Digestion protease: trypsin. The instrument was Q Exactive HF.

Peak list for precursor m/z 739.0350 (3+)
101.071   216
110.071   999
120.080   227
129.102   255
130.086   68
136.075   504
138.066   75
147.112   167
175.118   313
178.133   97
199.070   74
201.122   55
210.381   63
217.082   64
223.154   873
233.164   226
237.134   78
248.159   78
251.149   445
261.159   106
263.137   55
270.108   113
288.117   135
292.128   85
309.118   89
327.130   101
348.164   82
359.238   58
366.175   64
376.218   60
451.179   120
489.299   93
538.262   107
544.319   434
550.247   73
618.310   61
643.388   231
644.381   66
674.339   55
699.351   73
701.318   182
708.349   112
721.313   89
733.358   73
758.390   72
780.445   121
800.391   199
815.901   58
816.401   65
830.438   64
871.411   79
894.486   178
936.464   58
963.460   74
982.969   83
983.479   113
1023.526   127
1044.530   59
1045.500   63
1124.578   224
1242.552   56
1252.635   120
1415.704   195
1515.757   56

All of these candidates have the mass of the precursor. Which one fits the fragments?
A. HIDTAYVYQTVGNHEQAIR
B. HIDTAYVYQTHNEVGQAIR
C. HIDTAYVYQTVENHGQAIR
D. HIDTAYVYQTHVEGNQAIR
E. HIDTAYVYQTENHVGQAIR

Answer: E
Matched ions (b and y): 14 for A, 16 for B, 15 for C, 14 for D and 18 for E.

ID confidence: 99%
What each peak is:
mz,ion
101.071,imm Q
110.071,imm H
136.075,imm Y
175.118,y1
199.070,int. DT-H2O
217.082,int. DT
223.154,a2
237.134,int. HV
251.149,b2
263.137,int. YV
270.108,int. DTA-H2O
288.117,int. DTA
292.128,int. YQ
348.164,b3-H2O
359.238,y3
366.175,b3
451.179,int. DTAY
538.262,b5
544.319,y5
618.310,y11-NH3 2+
643.388,y6
699.351,y12-H2O 2+
701.318,b6
708.349,y12 2+
733.358,precursor-NH3 3+
780.445,y7
800.391,b7
894.486,y8
963.460,b8
982.969,y17 2+
983.479,y17 2+ 13C
1023.526,y9
1124.578,y10
1252.635,y11
1415.704,y12